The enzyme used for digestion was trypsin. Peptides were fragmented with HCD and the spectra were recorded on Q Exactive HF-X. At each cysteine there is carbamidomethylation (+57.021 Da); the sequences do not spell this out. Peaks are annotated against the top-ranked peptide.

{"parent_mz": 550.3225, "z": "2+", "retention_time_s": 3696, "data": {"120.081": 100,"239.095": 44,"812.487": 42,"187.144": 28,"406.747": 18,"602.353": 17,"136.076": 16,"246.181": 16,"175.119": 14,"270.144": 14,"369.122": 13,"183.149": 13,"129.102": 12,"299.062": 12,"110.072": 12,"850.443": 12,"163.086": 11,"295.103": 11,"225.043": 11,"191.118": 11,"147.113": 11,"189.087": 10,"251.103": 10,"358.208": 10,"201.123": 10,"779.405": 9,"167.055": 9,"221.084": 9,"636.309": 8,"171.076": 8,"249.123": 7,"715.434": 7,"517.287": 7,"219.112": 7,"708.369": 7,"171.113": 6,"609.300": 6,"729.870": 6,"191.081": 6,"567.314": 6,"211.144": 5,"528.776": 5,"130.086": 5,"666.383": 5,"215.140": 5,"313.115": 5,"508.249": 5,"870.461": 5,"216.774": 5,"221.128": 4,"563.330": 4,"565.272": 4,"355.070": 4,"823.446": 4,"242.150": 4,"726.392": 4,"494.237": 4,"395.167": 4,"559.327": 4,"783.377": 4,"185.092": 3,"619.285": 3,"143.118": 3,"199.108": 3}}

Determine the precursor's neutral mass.
Mass (neutral) 1098.630 Da, computed as (m/z − 1.00728) × 2.

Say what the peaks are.
y1	147.113
y2	246.181
y6	602.353
y7	715.434
y8	812.487
y8++	406.747
b2	189.087
y1-H2O	129.102
y1-NH3	130.086
b2-H2O	171.076
b3-H2O	270.144
internal PIGGLE	567.314

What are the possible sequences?
TSVPIGGLEVK
Posterior probability: 0.99